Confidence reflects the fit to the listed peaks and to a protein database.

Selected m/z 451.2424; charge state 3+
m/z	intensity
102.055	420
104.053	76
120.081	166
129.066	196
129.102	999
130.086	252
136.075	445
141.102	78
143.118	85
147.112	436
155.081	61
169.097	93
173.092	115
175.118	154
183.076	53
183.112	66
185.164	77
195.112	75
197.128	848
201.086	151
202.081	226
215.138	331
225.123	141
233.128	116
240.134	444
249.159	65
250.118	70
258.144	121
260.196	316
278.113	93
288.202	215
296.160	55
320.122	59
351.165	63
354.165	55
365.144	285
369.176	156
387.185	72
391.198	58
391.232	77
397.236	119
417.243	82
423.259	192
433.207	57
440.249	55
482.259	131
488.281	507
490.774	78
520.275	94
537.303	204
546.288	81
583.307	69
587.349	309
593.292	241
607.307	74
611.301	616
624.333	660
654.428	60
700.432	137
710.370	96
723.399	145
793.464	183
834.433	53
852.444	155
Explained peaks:
102.055	a(1)
129.102	y(1)-H2O
130.086	y(1)-NH3
136.075	Y immonium
147.112	y(1)
202.081	internal SN
215.138	a(2)
225.123	b(2)-H2O
240.134	internal EK-H2O
250.118	internal NY-CO
258.144	internal EK
260.196	y(2)
278.113	internal NY
354.165	b(3)-H2O
365.144	internal SNY
369.176	internal EKE-H2O
387.185	internal EKE
391.198	internal NYL
423.259	y(3)
482.259	b(4)-H2O
490.774	y(8)^2
520.275	y(4)-NH3
537.303	y(4)
546.288	y(9)-H2O^2
607.307	y(5)-NH3
611.301	b(5)-H2O
624.333	y(5)
710.370	b(6)-H2O
723.399	y(6)
834.433	y(7)-H2O
852.444	y(7)
Peptide candidates:
- EIEKEVSNYLK	confident, 99%
Chemical formula: C60H98N14O21; Precursor mass error: +1.7 ppm; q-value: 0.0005

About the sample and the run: Origin (species): Actinia fragacea. The sample: material: nematocysts; extract: SDT buffer protein extract, trypsin digest. The proteins had been digested by trypsin. The mass spectrometer used for acquisition was Q Exactive HF.